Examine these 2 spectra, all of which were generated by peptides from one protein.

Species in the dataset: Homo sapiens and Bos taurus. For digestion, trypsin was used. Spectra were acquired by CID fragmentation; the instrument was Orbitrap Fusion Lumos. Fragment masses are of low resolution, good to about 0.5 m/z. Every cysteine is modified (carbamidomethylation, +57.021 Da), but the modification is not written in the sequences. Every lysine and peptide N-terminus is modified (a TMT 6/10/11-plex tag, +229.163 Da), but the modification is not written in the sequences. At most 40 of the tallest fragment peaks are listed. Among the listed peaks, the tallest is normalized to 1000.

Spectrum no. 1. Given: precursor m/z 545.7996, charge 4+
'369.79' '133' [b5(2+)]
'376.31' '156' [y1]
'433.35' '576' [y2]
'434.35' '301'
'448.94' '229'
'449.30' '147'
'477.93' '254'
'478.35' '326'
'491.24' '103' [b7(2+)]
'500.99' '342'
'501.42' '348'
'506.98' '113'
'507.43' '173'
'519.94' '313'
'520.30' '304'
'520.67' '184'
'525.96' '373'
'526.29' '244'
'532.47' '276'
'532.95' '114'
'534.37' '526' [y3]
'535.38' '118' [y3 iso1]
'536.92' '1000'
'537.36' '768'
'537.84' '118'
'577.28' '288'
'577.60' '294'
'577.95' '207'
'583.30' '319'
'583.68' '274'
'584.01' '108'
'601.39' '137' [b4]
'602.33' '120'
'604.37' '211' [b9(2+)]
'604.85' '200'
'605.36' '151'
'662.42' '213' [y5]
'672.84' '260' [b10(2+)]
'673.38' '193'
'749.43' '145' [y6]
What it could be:
1. ATQAHENIIHSSGATGK: 99%

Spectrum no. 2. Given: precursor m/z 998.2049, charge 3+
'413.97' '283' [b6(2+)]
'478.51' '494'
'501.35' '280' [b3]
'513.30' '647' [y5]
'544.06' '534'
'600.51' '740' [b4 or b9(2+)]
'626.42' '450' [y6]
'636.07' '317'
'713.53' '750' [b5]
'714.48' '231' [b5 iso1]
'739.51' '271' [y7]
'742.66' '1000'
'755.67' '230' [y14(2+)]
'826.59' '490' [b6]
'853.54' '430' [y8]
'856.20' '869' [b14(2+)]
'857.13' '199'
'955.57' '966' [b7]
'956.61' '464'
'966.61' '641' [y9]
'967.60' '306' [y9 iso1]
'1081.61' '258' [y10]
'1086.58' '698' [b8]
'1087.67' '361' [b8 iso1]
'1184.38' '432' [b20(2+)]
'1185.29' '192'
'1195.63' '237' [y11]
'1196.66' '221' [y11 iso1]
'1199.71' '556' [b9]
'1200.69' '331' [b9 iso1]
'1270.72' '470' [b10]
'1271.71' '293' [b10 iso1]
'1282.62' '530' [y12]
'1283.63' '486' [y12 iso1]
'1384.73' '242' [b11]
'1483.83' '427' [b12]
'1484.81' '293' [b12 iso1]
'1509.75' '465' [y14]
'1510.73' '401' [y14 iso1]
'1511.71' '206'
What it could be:
1. GVDVIIEMLANVNLSNDLNLLSHGGR: 99%

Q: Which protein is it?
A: Zeta-crystallin (CRYZ, O97764, Bos taurus).

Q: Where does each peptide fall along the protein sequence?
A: GVDVIIEMLANVNLSNDLNLLSHGGR (217-242), ATQAHENIIHSSGATGK (308-324).

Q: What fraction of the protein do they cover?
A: The sequence coverage is 43 of 330 residues, equal to 13%.